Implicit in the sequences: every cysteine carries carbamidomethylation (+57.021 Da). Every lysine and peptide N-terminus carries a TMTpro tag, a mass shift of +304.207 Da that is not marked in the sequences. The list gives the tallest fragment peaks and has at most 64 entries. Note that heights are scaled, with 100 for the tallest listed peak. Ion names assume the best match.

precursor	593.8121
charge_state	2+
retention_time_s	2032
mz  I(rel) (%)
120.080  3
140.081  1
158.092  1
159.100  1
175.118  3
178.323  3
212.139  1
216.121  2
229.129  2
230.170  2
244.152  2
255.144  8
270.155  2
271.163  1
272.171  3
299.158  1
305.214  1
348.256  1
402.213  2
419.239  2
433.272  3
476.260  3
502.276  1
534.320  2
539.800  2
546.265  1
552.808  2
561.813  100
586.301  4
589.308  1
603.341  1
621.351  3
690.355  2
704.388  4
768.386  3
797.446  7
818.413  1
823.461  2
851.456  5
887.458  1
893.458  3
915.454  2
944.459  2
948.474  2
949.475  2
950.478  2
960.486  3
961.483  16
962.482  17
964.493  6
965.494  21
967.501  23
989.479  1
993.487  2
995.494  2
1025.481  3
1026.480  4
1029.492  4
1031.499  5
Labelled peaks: 175.118 [y1] | 272.171 [y2] | 419.239 [y3] | 433.272 [b1] | 534.320 [b2] | 621.351 [b3] | 768.386 [b4] | 915.454 [b5] | 158.092 [y1-NH3] | 255.144 [y2-NH3] | 402.213 [y3-NH3] | 502.276 [y4-CH4SO] | 589.308 [y5-CH4SO] | 690.355 [y6-CH4SO] | 603.341 [b3-H2O] | 704.388 [b4-CH4SO] | 851.456 [b5-CH4SO] | 887.458 [a5] | 561.813 [prec-CH4SO++] | 120.080 [immonium F] | 305.214 [tag ion]
Leading candidate: QTSM[Oxidation]FPR [0.90]
Mods: oxidation on M4
Molecular formula: C45[13C]7H84N12[15N]2O15S
Theoretical neutral mass: 1185.6137 Da
Share of listed intensity explained: 49%
Bonds covered: 6 of 6
Observed mass: 1185.610 Da
Stretches of unproven order: none

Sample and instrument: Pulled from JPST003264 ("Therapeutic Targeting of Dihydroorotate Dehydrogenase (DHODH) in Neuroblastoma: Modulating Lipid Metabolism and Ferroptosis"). Source organism: Homo sapiens. Proteolytic enzyme: trypsin. Instrument used: Orbitrap Fusion Lumos. Fragmentation used: HCD.